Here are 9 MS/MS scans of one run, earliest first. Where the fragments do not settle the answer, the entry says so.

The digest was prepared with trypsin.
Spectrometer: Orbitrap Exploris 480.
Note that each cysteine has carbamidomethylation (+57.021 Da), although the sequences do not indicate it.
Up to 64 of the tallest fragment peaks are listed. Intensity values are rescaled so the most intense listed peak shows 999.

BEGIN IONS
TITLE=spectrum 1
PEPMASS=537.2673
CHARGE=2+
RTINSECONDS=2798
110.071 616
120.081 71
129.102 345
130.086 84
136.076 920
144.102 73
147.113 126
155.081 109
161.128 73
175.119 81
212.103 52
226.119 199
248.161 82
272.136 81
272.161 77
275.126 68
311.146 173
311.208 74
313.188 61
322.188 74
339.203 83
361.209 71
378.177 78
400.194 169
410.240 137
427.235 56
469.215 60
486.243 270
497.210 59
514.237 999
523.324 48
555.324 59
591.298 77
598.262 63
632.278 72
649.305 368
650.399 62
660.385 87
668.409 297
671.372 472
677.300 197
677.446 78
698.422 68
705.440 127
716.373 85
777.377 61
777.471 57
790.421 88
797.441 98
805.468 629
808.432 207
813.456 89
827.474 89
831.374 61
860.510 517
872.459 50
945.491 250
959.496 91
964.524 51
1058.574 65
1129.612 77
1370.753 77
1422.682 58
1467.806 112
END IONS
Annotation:
147.113 → y1
248.161 → y2
591.298 → y5
777.377 → y6
598.262 → b5
129.102 → y1-H2O
130.086 → y1-NH3
Hits:
  [-17.0265]-QGKWDVETK 0.90
Elemental formula: C48H72N12O16
Order taken from the database: Q1-K3, V6-E7
Apparently also in the isolation window: ISGVAHFVDK [z=2] - y3 361.209, y6 716.373, y8 872.459, y9 959.496

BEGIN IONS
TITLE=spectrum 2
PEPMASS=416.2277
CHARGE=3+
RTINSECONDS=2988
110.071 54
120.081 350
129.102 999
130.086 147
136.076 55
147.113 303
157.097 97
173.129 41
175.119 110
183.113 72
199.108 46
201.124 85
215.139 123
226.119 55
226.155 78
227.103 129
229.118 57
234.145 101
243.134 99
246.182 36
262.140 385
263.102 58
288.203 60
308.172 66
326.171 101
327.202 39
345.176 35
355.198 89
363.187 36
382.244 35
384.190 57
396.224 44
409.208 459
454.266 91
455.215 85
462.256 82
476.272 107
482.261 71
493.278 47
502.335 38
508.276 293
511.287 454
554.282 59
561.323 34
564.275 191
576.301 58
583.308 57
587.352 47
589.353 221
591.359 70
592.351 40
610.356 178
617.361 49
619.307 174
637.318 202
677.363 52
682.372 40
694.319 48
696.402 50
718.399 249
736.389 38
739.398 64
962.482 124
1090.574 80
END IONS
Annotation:
147.113 → y1
262.140 → y2
409.208 → y3
508.276 → y4
637.318 → y5
736.389 → y6
962.482 → y8
1090.574 → y9
157.097 → b2
382.244 → b4
511.287 → b5
610.356 → b6
739.398 → b7
130.086 → y1-NH3
619.307 → y5-H2O
183.113 → b4-NH3^2
129.102 → a2
199.108 → PE-CO internal
201.124 → EV-CO internal
226.155 → KP internal
227.103 → PE internal
229.118 → EV internal
263.102 → FD internal
326.171 → PEV internal
355.198 → KPE internal
454.266 → VKPE internal
455.215 → PEVE internal
554.282 → PEVEV internal
120.081 → imm F
Hits:
  GVKPEVEVFDK 0.99
Elemental formula: C57H91N13O18
Order taken from the database: G1-V2

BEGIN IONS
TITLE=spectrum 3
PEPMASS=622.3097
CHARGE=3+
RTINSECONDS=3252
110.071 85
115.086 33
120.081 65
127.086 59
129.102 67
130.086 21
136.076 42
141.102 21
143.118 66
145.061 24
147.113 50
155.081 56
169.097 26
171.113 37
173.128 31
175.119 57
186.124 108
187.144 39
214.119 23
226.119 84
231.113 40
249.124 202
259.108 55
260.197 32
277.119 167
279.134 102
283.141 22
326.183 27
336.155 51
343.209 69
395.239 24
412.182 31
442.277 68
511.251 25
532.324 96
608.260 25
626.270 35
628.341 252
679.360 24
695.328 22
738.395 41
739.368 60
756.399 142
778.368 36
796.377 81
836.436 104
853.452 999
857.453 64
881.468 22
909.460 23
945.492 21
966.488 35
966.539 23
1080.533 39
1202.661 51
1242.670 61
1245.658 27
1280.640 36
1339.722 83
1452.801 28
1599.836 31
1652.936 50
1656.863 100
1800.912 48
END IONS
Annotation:
175.119 → y1
532.324 → y4
679.360 → y5
145.061 → b2
1599.836 → y15-CH4SO
1656.863 → y16-CH4SO
249.124 → b6-NH3^2
120.081 → imm F
Hits:
  SGGGVRPGFEGGQM[+15.9949]PLFR 0.90
Elemental formula: C81H125N25O24S
Order taken from the database: S1-G2, G3-Q13, P15-F17

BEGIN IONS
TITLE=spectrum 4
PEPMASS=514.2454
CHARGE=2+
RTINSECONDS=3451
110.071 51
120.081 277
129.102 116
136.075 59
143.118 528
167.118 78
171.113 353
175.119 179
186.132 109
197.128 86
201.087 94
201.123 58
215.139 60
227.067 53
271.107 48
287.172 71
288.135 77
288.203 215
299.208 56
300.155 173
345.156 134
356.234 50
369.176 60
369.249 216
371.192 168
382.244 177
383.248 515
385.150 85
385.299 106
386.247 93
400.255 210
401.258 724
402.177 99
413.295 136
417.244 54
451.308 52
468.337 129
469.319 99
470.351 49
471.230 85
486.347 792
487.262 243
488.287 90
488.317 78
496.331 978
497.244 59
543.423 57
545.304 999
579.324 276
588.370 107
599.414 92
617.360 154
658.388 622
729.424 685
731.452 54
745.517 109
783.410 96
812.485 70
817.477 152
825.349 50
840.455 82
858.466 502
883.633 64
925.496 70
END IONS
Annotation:
175.119 → y1
579.324 → y5
783.410 → y7
227.067 → b2-H2O
120.081 → imm F
Hits:
  EDGFGFTVR 0.90
Elemental formula: C46H66N12O15
Order taken from the database: E1-D2, G3-F4, G5-V8
Apparently also in the isolation window: GLEALGAEIR [z=2] - b2 171.113, y2 288.203, b3 300.155, b4 371.192, y3 417.244, y4 488.287, y5 545.304, y6 658.388, y7 729.424, y8 858.466

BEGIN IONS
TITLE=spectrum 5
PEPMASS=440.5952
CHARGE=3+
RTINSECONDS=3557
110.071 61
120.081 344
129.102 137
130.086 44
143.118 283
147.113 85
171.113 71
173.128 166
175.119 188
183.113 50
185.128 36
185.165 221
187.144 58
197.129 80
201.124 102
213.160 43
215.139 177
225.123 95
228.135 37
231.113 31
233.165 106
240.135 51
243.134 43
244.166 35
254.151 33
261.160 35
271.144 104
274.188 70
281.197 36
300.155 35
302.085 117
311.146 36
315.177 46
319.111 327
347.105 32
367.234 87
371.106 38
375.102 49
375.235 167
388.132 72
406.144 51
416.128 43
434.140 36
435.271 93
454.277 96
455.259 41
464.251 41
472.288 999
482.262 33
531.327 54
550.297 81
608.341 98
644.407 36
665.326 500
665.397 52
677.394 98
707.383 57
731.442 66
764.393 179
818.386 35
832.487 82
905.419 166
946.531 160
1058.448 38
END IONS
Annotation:
147.113 → y1
531.327 → y4
644.407 → y5
731.442 → y6
832.487 → y7
946.531 → y8
261.160 → b2
129.102 → y1-H2O
130.086 → y1-NH3
233.165 → a2
120.081 → imm F
Hits:
  LFINTSLIDRK 0.90
Elemental formula: C60H102N16O17
Order taken from the database: L1-F2, I8-R10

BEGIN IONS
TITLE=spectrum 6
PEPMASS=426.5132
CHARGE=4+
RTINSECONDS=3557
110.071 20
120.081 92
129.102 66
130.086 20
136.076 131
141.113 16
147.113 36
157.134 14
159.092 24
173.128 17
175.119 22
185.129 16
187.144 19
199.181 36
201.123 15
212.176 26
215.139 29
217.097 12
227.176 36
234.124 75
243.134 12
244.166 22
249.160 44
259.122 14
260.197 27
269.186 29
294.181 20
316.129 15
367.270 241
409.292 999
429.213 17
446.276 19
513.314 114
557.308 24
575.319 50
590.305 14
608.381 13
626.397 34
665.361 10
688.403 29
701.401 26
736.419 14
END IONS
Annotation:
147.113 → y1
701.401 → y7
129.102 → y1-H2O
130.086 → y1-NH3
269.186 → b5-H2O^2
120.081 → imm F
Hits:
  IKLTVFTAKPGMVIGK 0.60

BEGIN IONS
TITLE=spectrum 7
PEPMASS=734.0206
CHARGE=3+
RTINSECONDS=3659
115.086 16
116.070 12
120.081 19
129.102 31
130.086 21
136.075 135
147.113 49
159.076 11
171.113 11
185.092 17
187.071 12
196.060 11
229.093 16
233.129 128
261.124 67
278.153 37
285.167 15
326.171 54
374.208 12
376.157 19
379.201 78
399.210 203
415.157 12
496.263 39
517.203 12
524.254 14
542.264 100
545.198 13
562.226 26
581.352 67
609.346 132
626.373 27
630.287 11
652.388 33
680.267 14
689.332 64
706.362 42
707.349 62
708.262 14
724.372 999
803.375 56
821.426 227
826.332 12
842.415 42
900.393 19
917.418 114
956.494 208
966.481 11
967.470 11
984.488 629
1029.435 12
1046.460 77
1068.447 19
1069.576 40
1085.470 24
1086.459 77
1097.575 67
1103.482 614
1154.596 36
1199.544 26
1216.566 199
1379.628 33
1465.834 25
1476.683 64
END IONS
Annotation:
147.113 → y1
278.153 → y2
379.201 → y3
542.264 → y4
689.332 → y5
803.375 → y6
917.418 → y7
1046.460 → y8
1103.482 → y9
1216.566 → y10
1379.628 → y11
1476.683 → y12
285.167 → b2
399.210 → b3
496.263 → b4
609.346 → b5
724.372 → b6
821.426 → b7
984.488 → b8
1097.575 → b9
1154.596 → b10
129.102 → y1-H2O
130.086 → y1-NH3
261.124 → y2-NH3
524.254 → y4-H2O
900.393 → y7-NH3
1029.435 → y8-NH3
1085.470 → y9-H2O
1086.459 → y9-NH3
1199.544 → y10-NH3
706.362 → b6-H2O
707.349 → b6-NH3
966.481 → b8-H2O
967.470 → b8-NH3
581.352 → a5
956.494 → a8
1069.576 → a9
159.076 → GE-CO internal
171.113 → IG internal
187.071 → GE internal
229.093 → NN internal
326.171 → PLD internal
374.208 → PYI internal
415.157 → GENN internal
120.081 → imm F
136.075 → imm Y
Hits:
  RQNPLDPYIGENNFYTMK 0.99
Elemental formula: C98H146N26O30S
Order taken from the database: R1-Q2

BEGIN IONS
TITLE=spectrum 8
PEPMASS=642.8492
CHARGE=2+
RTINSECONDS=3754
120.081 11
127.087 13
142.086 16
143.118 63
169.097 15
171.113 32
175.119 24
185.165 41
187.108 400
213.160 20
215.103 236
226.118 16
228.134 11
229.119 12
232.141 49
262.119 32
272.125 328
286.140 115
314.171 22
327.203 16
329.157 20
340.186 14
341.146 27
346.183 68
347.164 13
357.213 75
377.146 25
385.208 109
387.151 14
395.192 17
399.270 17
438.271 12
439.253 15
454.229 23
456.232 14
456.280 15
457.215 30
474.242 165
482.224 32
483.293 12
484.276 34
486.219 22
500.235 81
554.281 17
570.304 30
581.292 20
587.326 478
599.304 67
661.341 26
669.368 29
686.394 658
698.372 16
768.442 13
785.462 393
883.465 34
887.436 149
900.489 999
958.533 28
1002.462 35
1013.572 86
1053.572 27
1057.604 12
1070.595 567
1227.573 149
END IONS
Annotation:
175.119 → y1
232.141 → y2
346.183 → y3
474.242 → y4
587.326 → y5
686.394 → y6
785.462 → y7
900.489 → y8
1013.572 → y9
1070.595 → y10
215.103 → b2
272.125 → b3
385.208 → b4
500.235 → b5
599.304 → b6
698.372 → b7
329.157 → y3-NH3
456.232 → y4-H2O
457.215 → y4-NH3
570.304 → y5-NH3
669.368 → y6-NH3
768.442 → y7-NH3
883.465 → y8-NH3
482.224 → b5-H2O
581.292 → b6-H2O
187.108 → a2
357.213 → a4
143.118 → GL-CO internal
171.113 → GL internal
185.165 → VL-CO internal
213.160 → VL internal
229.119 → LD internal
286.140 → GLD internal
314.171 → DVV internal
Hits:
  DVGLDVVLQNGR 0.99
Elemental formula: C54H93N17O19
Order taken from the database: D1-V2

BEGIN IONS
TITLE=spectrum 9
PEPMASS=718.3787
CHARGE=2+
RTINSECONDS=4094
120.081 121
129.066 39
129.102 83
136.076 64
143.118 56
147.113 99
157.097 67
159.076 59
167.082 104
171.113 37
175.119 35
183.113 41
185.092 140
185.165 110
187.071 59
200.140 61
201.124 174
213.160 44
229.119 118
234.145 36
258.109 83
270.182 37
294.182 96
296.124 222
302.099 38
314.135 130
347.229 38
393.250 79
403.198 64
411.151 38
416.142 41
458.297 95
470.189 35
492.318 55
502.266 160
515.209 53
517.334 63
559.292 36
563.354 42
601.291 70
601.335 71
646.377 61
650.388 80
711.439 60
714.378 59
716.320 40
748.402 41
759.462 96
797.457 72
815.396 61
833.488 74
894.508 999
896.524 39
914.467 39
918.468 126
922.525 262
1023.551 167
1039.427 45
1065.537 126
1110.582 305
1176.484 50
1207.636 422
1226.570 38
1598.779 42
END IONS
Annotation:
147.113 → y1
294.182 → y2
393.250 → y3
492.318 → y4
563.354 → y5
650.388 → y6
797.457 → y7
894.508 → y8
1023.551 → y9
1110.582 → y10
1207.636 → y11
229.119 → b2
129.102 → y1-H2O
201.124 → a2
143.118 → AV-CO internal
157.097 → PS-CO internal
159.076 → SA internal
167.082 → PS-H2O internal
171.113 → AV internal
185.092 → PS internal
270.182 → AVV internal
296.124 → PSE-H2O internal
314.135 → PSE internal
403.198 → PFSA internal
502.266 → PFSAV internal
601.335 → PFSAVV internal
120.081 → imm F
Hits:
  IDPSEPFSAVVFK 0.99
Elemental formula: C68H102N14O20
Order taken from the database: I1-D2